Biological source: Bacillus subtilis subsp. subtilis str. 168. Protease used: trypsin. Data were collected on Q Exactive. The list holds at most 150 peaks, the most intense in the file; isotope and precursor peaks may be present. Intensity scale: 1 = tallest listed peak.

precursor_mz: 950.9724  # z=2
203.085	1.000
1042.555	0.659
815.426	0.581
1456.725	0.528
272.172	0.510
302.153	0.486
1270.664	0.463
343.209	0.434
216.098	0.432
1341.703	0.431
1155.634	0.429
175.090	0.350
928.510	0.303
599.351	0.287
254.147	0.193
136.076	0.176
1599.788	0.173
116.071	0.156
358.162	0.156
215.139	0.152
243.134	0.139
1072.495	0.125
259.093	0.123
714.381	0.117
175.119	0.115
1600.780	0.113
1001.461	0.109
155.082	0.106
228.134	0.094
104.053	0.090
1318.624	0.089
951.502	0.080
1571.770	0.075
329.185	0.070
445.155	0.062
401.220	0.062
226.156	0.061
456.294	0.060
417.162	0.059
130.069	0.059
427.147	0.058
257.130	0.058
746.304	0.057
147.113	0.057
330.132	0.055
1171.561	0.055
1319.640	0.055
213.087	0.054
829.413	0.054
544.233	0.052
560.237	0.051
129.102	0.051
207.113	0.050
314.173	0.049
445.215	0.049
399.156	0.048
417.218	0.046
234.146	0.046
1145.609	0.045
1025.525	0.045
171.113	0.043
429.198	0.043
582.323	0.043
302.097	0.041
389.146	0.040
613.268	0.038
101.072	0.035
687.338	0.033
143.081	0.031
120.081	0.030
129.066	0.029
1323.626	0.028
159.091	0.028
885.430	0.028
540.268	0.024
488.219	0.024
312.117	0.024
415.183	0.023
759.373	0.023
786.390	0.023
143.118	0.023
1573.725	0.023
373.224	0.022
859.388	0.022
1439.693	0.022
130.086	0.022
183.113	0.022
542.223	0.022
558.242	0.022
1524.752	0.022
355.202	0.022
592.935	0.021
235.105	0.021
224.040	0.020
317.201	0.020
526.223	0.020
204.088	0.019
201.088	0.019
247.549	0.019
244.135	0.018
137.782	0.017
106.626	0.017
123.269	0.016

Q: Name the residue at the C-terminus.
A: Arginine, R.

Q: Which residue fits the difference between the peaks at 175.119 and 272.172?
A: Difference 97.053, in line with proline (P) (residue mass 97.053).

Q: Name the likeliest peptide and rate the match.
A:
#1 MAVE(+14.02)DADLNITDE(+14.02)IAPR: highly likely

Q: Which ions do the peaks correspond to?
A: 104.053: imm. M, 143.118: internal-AV-CO, 171.113: internal-AV, 175.090: a(2), 175.119: y(1), 203.085: b(2), 204.088: b(2) 13C, 215.139: internal-IT, 228.134: internal-LN, 243.134: internal-VE(+14.02), 244.135: internal-VE(+14.02) 13C, 259.093: internal-E(+14.02)D, 272.172: y(2), 302.097: internal-DAD, 302.153: b(3), 312.117: internal-E(+14.02)DA-H2O, 314.173: internal-AVE(+14.02), 329.185: internal-NIT, 330.132: internal-E(+14.02)DA, 343.209: y(3), 358.162: internal-VE(+14.02)D, 415.183: internal-DADL, 417.218: a(4), 429.198: internal-AVE(+14.02)D, 445.155: internal-E(+14.02)DAD, 445.215: b(4), 456.294: y(4), 542.223: b(5)-H2O, 560.237: b(5), 582.323: y(5)-NH3, 599.351: y(5), 613.268: b(6)-H2O, 714.381: y(6), 746.304: b(7), 815.426: y(7), 859.388: b(8), 928.510: y(8), 1025.525: y(9)-NH3, 1042.555: y(9), 1155.634: y(10), 1270.664: y(11), 1341.703: y(12), 1439.693: y(13)-NH3, 1456.725: y(13), 1599.788: y(14), 1600.780: y(14) 13C